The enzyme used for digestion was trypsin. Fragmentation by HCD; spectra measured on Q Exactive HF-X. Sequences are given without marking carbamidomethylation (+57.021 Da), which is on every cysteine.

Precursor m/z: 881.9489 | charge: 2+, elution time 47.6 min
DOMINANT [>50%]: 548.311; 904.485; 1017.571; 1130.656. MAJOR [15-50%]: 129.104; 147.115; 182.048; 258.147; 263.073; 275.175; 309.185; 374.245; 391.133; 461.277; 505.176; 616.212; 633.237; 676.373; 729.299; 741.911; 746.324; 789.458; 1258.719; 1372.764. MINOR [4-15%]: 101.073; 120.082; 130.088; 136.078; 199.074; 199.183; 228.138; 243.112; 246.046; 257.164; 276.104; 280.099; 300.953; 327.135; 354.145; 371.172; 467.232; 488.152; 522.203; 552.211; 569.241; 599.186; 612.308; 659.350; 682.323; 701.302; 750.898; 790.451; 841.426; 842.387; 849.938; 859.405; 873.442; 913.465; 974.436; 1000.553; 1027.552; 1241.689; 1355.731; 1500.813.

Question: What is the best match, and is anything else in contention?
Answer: DM(ox)QNQLLDLQSSVQK
Conf.: very high

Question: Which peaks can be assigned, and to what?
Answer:
- imm. Q, 101.073
- y1-H2O, 129.104
- y1-NH3, 130.088
- y1, 147.115
- b2-CH4SO, 199.074
- VQ internal, 228.138
- QN internal, 243.112
- y2-H2O, 257.164
- y2-NH3, 258.147
- b2, 263.073
- y2, 275.175
- M(ox)Q internal, 276.104
- b3-CH4SO, 327.135
- QNQ internal, 371.172
- y3, 374.245
- b3, 391.133
- y4, 461.277
- b4-NH3, 488.152
- b4, 505.176
- y5, 548.311
- b5-CH4SO, 569.241
- b5-NH3, 616.212
- b5, 633.237
- y6-NH3, 659.350
- y6, 676.373
- b6-CH4SO, 682.323
- b6-NH3, 729.299
- y13-H2O++, 741.911
- b6, 746.324
- y7, 789.458
- b7-NH3, 842.387
- b7, 859.405
- y8, 904.485
- b8, 974.436
- y9-NH3, 1000.553
- y9, 1017.571
- y10, 1130.656
- y11-NH3, 1241.689
- y11, 1258.719
- y12-NH3, 1355.731
- y12, 1372.764
- y13, 1500.813